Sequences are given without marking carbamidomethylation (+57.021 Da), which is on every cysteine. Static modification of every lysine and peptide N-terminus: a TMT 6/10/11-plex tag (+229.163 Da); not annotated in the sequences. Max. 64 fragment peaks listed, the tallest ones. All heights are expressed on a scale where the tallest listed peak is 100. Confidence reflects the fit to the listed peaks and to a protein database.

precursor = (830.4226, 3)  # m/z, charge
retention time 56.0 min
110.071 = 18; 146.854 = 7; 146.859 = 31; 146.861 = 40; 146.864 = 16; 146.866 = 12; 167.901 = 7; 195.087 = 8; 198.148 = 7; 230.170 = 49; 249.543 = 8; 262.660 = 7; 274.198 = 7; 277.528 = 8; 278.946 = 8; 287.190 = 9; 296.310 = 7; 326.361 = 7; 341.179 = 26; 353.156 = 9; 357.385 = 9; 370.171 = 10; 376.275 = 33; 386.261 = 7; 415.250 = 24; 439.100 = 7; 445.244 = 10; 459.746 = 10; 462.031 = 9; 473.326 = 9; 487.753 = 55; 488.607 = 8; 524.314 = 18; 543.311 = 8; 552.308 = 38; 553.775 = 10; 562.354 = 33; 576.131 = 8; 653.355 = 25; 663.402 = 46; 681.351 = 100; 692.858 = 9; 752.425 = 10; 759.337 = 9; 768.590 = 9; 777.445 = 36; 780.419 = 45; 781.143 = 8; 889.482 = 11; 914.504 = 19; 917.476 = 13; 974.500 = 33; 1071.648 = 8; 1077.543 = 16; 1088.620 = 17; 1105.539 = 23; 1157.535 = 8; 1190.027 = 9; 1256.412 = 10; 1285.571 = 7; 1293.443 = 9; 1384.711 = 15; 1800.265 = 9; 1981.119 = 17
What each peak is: 110.071 is imm(H), 195.087 is internal HG, 230.170 is tag ion, 287.190 is b1, 341.179 is b4++, 353.156 is internal NTH, 370.171 is internal PSAN, 376.275 is y1, 415.250 is b2, 487.753 is b7++, 524.314 is a3, 552.308 is b3, 562.354 is y2, 653.355 is a4, 663.402 is y3, 681.351 is b4, 692.858 is y10++, 752.425 is a5, 777.445 is y4, 780.419 is b5, 889.482 is a6, 914.504 is y5, 917.476 is b6, 974.500 is b7, 1077.543 is a8, 1105.539 is b8, 1384.711 is y10
Peptide call: GQHEVHGMPSANTHNTWK
Confidence: 0.99
Mods: only the fixed ones
Elemental formula: C102[13C]8H167N31[15N]2O31S
Calculated monoisotopic mass: 2488.2436 Da
Protein: Stromal cell-derived factor 2-like protein 1 (SDF2L1, Q9HCN8)
Position in protein: 184-201
Species: Homo sapiens
Residues whose order the peaks leave open: P9-T13

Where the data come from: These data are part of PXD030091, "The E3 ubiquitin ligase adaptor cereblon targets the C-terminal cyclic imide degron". The study's record names Homo sapiens and Bos taurus. The study maps C-terminal cyclic imide post-translational modifications in proteins and tests whether the E3 ligase adaptor cereblon recognises them as degrons. Proteomes of tissues (red blood cells, bovine lens) and human cell lines were profiled by TMT-labelled quantitative proteomics to see how cereblon regulates these modifications globally. Experimental condition: strain: MM.1S; material: cells. The protein sample was treated with trypsin for digestion. Tandem mass spectra were obtained on Orbitrap Fusion Lumos by means of HCD fragmentation.